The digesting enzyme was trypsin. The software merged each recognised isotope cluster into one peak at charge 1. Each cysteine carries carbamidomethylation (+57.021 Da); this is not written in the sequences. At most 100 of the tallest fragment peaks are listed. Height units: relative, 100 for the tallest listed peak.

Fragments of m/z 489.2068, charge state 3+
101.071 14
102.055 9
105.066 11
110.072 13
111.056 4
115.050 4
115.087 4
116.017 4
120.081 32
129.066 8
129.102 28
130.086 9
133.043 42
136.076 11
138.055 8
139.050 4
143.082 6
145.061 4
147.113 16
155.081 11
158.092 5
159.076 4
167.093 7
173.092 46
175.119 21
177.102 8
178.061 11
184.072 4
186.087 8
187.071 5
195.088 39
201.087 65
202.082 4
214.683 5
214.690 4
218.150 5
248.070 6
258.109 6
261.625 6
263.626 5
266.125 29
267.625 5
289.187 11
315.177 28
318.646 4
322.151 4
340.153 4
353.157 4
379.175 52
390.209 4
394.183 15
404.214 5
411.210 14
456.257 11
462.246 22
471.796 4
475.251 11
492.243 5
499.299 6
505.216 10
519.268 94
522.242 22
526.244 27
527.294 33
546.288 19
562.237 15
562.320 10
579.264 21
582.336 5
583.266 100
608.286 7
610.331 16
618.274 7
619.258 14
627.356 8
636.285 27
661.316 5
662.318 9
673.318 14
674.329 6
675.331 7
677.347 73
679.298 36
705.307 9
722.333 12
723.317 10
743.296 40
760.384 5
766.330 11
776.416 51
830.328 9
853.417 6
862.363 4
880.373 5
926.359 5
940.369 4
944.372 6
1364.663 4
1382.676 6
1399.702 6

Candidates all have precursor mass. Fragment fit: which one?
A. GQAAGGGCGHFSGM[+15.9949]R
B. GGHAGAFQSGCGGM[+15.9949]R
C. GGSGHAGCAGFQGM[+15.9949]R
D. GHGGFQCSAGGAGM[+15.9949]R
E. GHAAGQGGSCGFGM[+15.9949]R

Option E: GHAAGQGGSCGFGM[+15.9949]R.

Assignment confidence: 99%
Ion assignments:
m/z 175.119: y1
m/z 322.151: y2
m/z 379.175: y3
m/z 526.244: y4
m/z 263.626: y4²⁺
m/z 583.266: y5
m/z 743.296: y6
m/z 830.328: y7
m/z 944.372: y9
m/z 195.088: b2
m/z 266.125: b3
m/z 394.183: b5
m/z 522.242: b6
m/z 261.625: b6²⁺
m/z 579.264: b7
m/z 636.285: b8
m/z 318.646: b8²⁺
m/z 723.317: b9
m/z 940.369: b11
m/z 158.092: y1-NH3
m/z 315.177: y3-CH4SO
m/z 462.246: y4-CH4SO
m/z 519.268: y5-CH4SO
m/z 679.298: y6-CH4SO
m/z 766.330: y7-CH4SO
m/z 880.373: y9-CH4SO
m/z 926.359: y9-H2O
m/z 505.216: b6-NH3
m/z 562.237: b7-NH3
m/z 618.274: b8-H2O
m/z 619.258: b8-NH3
m/z 705.307: b9-H2O
m/z 353.157: b9-H2O²⁺
m/z 167.093: a2
m/z 608.286: a8
m/z 184.072: int GGS-H2O
m/z 202.082: int GGS
m/z 101.071: imm. Q
m/z 110.072: imm. H
m/z 120.081: imm. F
m/z 133.043: imm. C(cam)